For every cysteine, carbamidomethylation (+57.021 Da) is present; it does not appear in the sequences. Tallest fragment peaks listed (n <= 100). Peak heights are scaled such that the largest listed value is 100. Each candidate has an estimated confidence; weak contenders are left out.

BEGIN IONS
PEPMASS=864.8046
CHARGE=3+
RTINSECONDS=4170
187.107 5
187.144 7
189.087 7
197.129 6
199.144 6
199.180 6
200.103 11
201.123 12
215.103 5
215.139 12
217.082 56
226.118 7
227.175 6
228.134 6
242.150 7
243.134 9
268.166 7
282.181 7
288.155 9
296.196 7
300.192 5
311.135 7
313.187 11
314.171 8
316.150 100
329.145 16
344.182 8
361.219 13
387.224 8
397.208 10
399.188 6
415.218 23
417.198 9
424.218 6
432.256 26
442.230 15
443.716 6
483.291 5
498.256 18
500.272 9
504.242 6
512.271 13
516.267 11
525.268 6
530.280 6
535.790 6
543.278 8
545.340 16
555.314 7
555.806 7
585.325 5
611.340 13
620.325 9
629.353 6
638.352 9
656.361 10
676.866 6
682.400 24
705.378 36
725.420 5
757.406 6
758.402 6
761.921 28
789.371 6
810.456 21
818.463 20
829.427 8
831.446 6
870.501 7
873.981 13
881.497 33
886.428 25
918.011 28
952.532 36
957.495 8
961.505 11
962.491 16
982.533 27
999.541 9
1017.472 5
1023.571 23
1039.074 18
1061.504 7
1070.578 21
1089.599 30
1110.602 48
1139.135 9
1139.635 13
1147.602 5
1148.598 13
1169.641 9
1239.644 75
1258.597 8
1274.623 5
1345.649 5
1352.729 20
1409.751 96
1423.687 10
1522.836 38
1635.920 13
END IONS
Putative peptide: TDVVTLEAQLLGIESAAAQHIASVR
ID confidence: 99%
Precursor error: +0.0 ppm; Backbone bonds with an ion: 21 of 24; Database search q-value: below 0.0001; Species: Cupriavidus necator
Fragment annotation:
187.11 int SV
187.14 int TL-CO
189.09 a2
197.13 int TL-H2O
199.14 int VV
199.18 int LL-CO
200.10 int AQ
201.12 int VT
215.10 int DV
215.14 int TL
217.08 b2
227.18 int LL
242.15 int QL
243.13 int LE
282.18 int VVT-H2O
288.16 a3
300.19 int VVT
311.14 int EAQ-H2O
313.19 int AQL
314.17 int DVV
316.15 b3
329.15 int EAQ
344.18 int TLE
361.22 y3
387.22 a4
397.21 b4-H2O
415.22 b4
432.26 y4
442.23 int LEAQ
498.26 b5-H2O
516.27 b5
545.34 y5
555.81 y11++
611.34 b6-H2O
620.33 y12++
629.35 b6
676.87 y13++
682.40 y6
705.38 y14++
761.92 y15++
810.46 y7
818.46 y16++
829.43 b8
873.98 y17-NH3++
881.50 y8
918.01 y18++
952.53 y9
957.50 b9
982.53 y19++
1023.57 y10
1039.07 y20++
1070.58 b10
1089.60 y21++
1110.60 y11
1139.14 y22++
1139.64 y22++ 13C
1239.64 y12
1352.73 y13
1409.75 y14
1522.84 y15
1635.92 y16

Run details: The sample under study is from Cupriavidus necator H16. Recorded for this sample: strain: H16 (DSM 428); genome: GCA_000009285.2; material: whole cells; setting: chemostat steady state; medium: minimal medium, ammonium limitation (fructose carbon source); dilution rate: 0.25 per hour. The digest was prepared with trypsin. Instrument: Q Exactive HF, HCD.